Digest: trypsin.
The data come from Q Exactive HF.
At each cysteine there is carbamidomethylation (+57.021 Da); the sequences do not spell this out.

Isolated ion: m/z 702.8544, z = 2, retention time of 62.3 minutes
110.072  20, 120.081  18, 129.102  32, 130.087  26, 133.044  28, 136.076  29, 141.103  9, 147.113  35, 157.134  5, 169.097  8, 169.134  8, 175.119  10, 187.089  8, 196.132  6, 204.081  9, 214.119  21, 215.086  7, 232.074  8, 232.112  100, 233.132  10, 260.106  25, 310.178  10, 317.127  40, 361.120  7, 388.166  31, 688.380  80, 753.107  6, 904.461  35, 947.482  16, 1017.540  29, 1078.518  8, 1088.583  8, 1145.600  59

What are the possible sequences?
CVGAITDPMSVVR
Posterior probability: 99%

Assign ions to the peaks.
133.044,a1+
175.119,y1+
232.112,a2+
260.106,b2+
317.127,b3+
388.166,b4+
688.380,y6+
904.461,y8+
1017.540,y9+
1088.583,y10+
1145.600,y11+

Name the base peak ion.
It is a2+ at m/z 232.112: the first 2 residues (CV), charge 1+, minus CO.

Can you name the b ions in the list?
b2, b3 and b4.

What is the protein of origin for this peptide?
VanZ family protein (PWF71_01975, A0AAJ6ARF8, Microbacterium maritypicum), residues 71 to 83; number of other genes with the same peptide: 2.